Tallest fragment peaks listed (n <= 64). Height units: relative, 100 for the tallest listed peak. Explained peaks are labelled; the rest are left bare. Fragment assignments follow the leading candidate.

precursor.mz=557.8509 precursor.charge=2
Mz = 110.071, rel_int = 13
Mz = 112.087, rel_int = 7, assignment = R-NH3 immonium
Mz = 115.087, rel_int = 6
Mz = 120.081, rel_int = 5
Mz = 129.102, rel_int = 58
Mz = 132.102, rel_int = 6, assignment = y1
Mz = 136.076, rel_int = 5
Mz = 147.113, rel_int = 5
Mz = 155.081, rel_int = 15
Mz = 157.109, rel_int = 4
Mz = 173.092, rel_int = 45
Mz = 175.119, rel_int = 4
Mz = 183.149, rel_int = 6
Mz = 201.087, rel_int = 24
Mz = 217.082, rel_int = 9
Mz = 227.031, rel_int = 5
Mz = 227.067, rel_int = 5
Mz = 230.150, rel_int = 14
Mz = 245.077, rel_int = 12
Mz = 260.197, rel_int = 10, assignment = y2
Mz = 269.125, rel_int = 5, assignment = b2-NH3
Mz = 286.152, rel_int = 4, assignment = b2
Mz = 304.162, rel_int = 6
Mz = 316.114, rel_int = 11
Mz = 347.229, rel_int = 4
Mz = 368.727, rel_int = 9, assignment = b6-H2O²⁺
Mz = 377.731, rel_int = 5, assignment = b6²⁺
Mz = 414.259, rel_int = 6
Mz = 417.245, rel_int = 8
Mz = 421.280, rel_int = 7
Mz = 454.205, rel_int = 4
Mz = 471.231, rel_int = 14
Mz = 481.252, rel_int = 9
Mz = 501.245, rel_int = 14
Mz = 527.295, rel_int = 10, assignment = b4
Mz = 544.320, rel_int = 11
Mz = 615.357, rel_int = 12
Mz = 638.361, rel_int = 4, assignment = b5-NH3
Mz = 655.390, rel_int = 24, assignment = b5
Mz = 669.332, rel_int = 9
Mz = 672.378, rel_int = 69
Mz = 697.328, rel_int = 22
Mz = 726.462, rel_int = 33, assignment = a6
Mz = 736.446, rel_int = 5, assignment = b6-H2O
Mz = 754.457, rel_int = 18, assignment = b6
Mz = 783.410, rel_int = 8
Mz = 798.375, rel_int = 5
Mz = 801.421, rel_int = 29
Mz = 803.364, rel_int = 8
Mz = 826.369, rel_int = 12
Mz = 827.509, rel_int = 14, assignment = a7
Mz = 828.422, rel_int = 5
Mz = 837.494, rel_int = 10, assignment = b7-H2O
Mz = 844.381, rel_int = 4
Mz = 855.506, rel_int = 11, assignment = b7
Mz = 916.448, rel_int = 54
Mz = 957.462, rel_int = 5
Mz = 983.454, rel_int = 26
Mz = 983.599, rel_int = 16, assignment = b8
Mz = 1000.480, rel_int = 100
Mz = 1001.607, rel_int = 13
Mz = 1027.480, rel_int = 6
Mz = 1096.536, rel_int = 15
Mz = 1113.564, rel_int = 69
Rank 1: REIQKVTKL, probability 0.90
Modified residues: none
Theoretical neutral mass: 1113.6870 Da
Precursor error: +0.2 ppm
Matched intensity: 19%
Bonds covered: 6 of 8
Source protein: Cytoplasmic dynein 1 heavy chain 1 (DYNC1H1, Q14204)
Protein positions: 254-262
Precursor neutral mass: 1113.687 Da
Residues the ladder does not order: R1-E2, I3-Q4
Likely interfering peptide: REAGGPEERL/2 at m/z 557.29, with y3 417.245, b5 471.231, b7 697.328, b8 826.369, y8 828.422, y9 957.462

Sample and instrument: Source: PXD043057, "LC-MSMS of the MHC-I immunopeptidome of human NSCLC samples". Organism(s): Homo sapiens. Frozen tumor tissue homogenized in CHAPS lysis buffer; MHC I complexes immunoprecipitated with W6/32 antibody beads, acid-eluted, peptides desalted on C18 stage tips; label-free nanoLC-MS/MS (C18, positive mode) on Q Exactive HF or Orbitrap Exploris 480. Proteolytic digestion was not part of the sample preparation.